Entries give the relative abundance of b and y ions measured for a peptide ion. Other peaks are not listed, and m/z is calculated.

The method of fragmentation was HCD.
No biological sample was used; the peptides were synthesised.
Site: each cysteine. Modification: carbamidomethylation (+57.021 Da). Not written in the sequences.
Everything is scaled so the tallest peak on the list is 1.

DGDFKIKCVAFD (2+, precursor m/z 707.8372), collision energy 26
134.045 (0.03) [y1]
173.056 (0.12) [b2]
281.113 (1.00) [y2]
288.083 (0.64) [b3]
352.150 (0.22) [y3]
435.151 (0.24) [b4]
451.219 (0.04) [y4]
482.731 (0.07) [b8^2]
490.765 (0.07) [y8^2]
532.266 (0.17) [b9^2]
563.246 (0.14) [b5]
564.299 (0.50) [y9^2]
567.784 (0.65) [b10^2]
611.249 (0.12) [y5]
621.813 (0.09) [y10^2]
641.318 (0.88) [b11^2]
650.324 (0.71) [y11^2]
676.330 (0.44) [b6]
739.344 (0.32) [y6]
804.425 (0.13) [b7]
852.428 (0.27) [y7]
964.456 (0.07) [b8]
980.523 (0.14) [y8]
1063.524 (0.26) [b9]
1127.592 (0.03) [y9]
1134.561 (0.38) [b10]

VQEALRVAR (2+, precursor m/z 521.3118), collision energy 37
175.119 (1.00) [y1]
228.134 (0.08) [b2]
246.156 (0.07) [y2]
343.227 (0.12) [y6^2]
345.224 (0.06) [y3]
434.256 (0.05) [b8^2]
697.399 (0.23) [b6]
796.468 (0.16) [b7]
867.505 (0.17) [b8]

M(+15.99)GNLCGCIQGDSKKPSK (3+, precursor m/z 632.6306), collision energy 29
147.113 (0.15) [y1]
205.064 (0.49) [b2]
234.145 (0.04) [y2]
319.107 (0.33) [b3]
331.198 (0.40) [y3]
337.713 (0.09) [y6^2]
423.738 (0.08) [y8^2]
432.191 (0.22) [b4]
459.293 (0.11) [y4]
487.767 (0.14) [y9^2]
544.309 (0.12) [y10^2]
592.222 (0.07) [b5]
624.324 (0.20) [y11^2]
652.835 (0.83) [y12^2]
674.420 (0.10) [y6]
732.850 (1.00) [y13^2]
783.347 (0.04) [b14^2]
789.392 (0.63) [y14^2]
809.274 (0.12) [b7]
874.925 (0.34) [y16^2]
974.527 (0.15) [y9]
1087.611 (0.04) [y10]
1304.663 (0.03) [y12]

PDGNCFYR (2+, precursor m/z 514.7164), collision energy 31
175.119 (0.10) [y1]
213.087 (0.19) [b2]
270.108 (0.05) [b3]
338.182 (0.08) [y2]
384.151 (0.04) [b4]
485.251 (0.08) [y3]
645.281 (0.17) [y4]
691.250 (0.01) [b6]
759.324 (0.08) [y5]
816.346 (0.68) [y6]
931.373 (1.00) [y7]

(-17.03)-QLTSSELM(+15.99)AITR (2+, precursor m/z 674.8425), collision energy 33
175.119 (0.42) [y1]
225.123 (0.19) [b2]
276.167 (1.00) [y2]
326.171 (0.81) [b3]
360.707 (0.08) [y6^2]
389.251 (0.39) [y3]
413.203 (0.26) [b4]
460.288 (0.77) [y4]
468.745 (0.06) [y8^2]
500.235 (0.05) [b5]
607.323 (0.68) [y5]
629.278 (0.09) [b6]
720.407 (0.84) [y6]
742.362 (0.11) [b7]
849.450 (0.50) [y7]
889.397 (0.03) [b8]
936.482 (0.53) [y8]
1023.514 (0.24) [y9]

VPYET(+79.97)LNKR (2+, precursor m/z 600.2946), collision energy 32
175.119 (0.11) [y1]
197.128 (0.14) [b2]
303.214 (0.03) [y2]
360.192 (0.03) [b3]
417.257 (0.07) [y3]
489.234 (0.03) [b4]
530.341 (0.14) [y4]
550.760 (1.00) [y8^2]
711.355 (0.04) [y5]
840.398 (0.07) [y6]
1003.461 (0.15) [y7]
1100.514 (0.07) [y8]

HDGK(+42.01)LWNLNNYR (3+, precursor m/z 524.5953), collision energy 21
175.119 (0.05) [y1]
240.614 (0.09) [b4^2]
253.093 (0.02) [b2]
283.638 (0.02) [y4^2]
297.156 (0.10) [b5^2]
338.182 (0.06) [y2]
340.180 (0.12) [y5^2]
390.195 (0.68) [b6^2]
397.201 (0.13) [y6^2]
447.217 (0.33) [b7^2]
452.225 (0.17) [y3]
480.220 (0.38) [b4]
490.241 (0.19) [y7^2]
503.759 (0.47) [b8^2]
546.783 (0.02) [y8^2]
560.780 (0.01) [b9^2]
566.268 (0.76) [y4]
593.304 (1.00) [b5]
617.802 (0.02) [b10^2]
679.352 (0.54) [y5]
699.333 (0.01) [b11^2]
779.383 (0.20) [b6]
793.395 (0.63) [y6]
893.426 (0.27) [b7]
979.474 (0.09) [y7]
1006.510 (0.02) [b8]

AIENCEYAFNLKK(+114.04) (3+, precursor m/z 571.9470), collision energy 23
185.128 (0.45) [b2]
261.156 (0.10) [y1]
308.692 (0.05) [y4^2]
314.171 (0.09) [b3]
382.227 (0.19) [y5^2]
389.251 (0.13) [y2]
417.745 (0.08) [y6^2]
428.214 (0.04) [b4]
499.277 (0.07) [y7^2]
502.335 (0.15) [y3]
563.798 (0.04) [y8^2]
588.245 (0.05) [b5]
616.378 (0.37) [y4]
643.814 (0.17) [y9^2]
700.835 (0.32) [y10^2]
717.287 (0.18) [b6]
763.446 (0.34) [y5]
765.356 (1.00) [y11^2]
821.898 (0.03) [y12^2]
834.483 (0.18) [y6]
880.351 (0.12) [b7]
951.388 (0.14) [b8]
997.547 (0.07) [y7]
1098.456 (0.02) [b9]
1126.589 (0.02) [y8]
1212.499 (0.01) [b10]
1286.620 (0.01) [y9]

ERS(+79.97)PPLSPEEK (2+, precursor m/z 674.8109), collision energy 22
147.113 (0.07) [y1]
276.155 (0.19) [y2]
286.151 (0.06) [b2]
453.149 (0.65) [b3]
502.251 (0.26) [y4]
589.283 (0.19) [y5]
601.758 (0.05) [b10^2]
610.290 (0.17) [y10^2]
760.339 (0.10) [b6]
847.371 (0.09) [b7]
896.472 (1.00) [y8]
1063.471 (0.06) [y9]
1073.466 (0.11) [b9]
1202.509 (0.08) [b10]

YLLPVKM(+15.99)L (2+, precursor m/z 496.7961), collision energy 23
132.102 (0.03) [y1]
277.155 (0.82) [b2]
279.137 (0.02) [y2]
302.180 (0.06) [y5^2]
358.722 (0.20) [y6^2]
390.239 (0.17) [b3]
407.232 (0.05) [y3]
431.249 (0.01) [b7^2]
506.301 (0.02) [y4]
603.353 (1.00) [y5]
714.455 (0.02) [b6]
716.438 (0.50) [y6]
829.522 (0.03) [y7]
861.490 (0.03) [b7]

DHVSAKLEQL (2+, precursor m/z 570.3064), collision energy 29
132.102 (0.02) [y1]
253.093 (1.00) [b2]
260.160 (0.09) [y2]
352.162 (0.39) [b3]
389.203 (0.02) [y3]
439.194 (0.05) [b4]
440.730 (0.03) [b8^2]
502.287 (0.01) [y4]
504.759 (0.12) [b9^2]
510.231 (0.05) [b5]
512.793 (0.14) [y9^2]
630.382 (0.05) [y5]
638.326 (0.03) [b6]
701.419 (0.05) [y6]
751.410 (0.04) [b7]
788.451 (0.33) [y7]
880.452 (0.08) [b8]
887.520 (0.25) [y8]
1008.511 (0.01) [b9]

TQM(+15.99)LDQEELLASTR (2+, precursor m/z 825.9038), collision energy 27
175.119 (0.09) [y1]
230.114 (0.98) [b2]
276.167 (0.20) [y2]
363.199 (0.79) [y3]
377.149 (0.65) [b3]
434.236 (1.00) [y4]
490.233 (0.20) [b4]
547.320 (0.57) [y5]
605.260 (0.22) [b5]
660.404 (0.36) [y6]
711.351 (0.35) [y12^2]
733.319 (0.08) [b6]
775.380 (0.09) [y13^2]
789.446 (0.49) [y7]
862.361 (0.09) [b7]
918.489 (0.49) [y8]
991.404 (0.08) [b8]
1046.548 (0.51) [y9]
1104.488 (0.10) [b9]
1161.575 (0.99) [y10]
1217.572 (0.09) [b10]
1274.659 (0.73) [y11]
1288.609 (0.06) [b11]
1375.641 (0.01) [b12]
1421.694 (0.65) [y12]

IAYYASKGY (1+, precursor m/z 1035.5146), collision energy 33
185.128 (0.22) [b2]
348.192 (1.00) [b3]
367.198 (0.64) [y3]
454.230 (0.50) [y4]
511.255 (0.19) [b4]
525.267 (0.30) [y5]
582.292 (0.11) [b5]
688.330 (0.22) [y6]
797.419 (0.06) [b7]
851.393 (0.06) [y7]
854.441 (0.25) [b8]